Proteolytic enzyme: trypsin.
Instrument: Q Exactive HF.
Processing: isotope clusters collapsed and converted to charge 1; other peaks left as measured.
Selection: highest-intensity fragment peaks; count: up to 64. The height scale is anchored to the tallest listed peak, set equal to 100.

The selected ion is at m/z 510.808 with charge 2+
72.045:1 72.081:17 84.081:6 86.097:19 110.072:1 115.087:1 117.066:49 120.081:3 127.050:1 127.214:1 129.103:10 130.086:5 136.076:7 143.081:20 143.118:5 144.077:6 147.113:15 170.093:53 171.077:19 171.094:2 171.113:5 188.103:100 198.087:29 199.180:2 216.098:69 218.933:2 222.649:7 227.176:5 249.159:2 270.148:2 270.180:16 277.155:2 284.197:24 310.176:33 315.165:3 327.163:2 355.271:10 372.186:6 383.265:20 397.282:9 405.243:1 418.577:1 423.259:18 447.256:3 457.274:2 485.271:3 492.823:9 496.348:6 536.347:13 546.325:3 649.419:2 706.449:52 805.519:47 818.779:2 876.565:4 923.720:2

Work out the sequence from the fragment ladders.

The neutral mass of the precursor (m/z 510.808, 2+) is 1019.601 Da.

For the y series, read from the C-terminus and start from water plus a proton (19.018):
y1 147.113: +128.095 = K
y2 310.176: +163.063 = Y
y3 423.259: +113.083 = L/I
y4 536.347: +113.088 = L/I
y5 649.419: +113.072 = L/I
y6 706.449: +57.030 = G
y7 805.519: +99.070 = V
y8 876.565: +71.046 = A
Last y ion to MH+: 144.04 = S with the terminal +57.02

b ions read from the N-terminal end; the starting point is a proton (1.007):
b2 216.098: +215.091 = a mass that would fit N + T, or Q + S
b3 315.165: +99.067 = V
b4 372.186: +57.021 = G
b5 485.271: +113.085 = L/I

Spectrum assigned to (cam)-SAVGIIIYK (calc. 1019.602 Da). The mass differences alone cannot distinguish L from I.

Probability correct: 0.85
Assignments: 147.113 y1, 310.176 y2, 423.259 y3, 536.347 y4, 649.419 y5, 706.449 y6, 805.519 y7, 876.565 y8, 216.098 b2, 315.165 b3, 372.186 b4, 485.271 b5, 129.103 y1-H2O, 130.086 y1-NH3, 198.087 b2-H2O, 117.066 a1, 188.103 a2, 457.274 a5, 143.118 int. AV-CO, 171.113 int. AV, 199.180 int. II-CO, 227.176 int. II, 249.159 int. IY-CO, 270.180 int. VGI, 277.155 int. IY, 284.197 int. GII, 383.265 int. VGII, 397.282 int. GIII, 72.081 imm. V, 84.081 imm. K-NH3, 86.097 imm. L/I, 136.076 imm. Y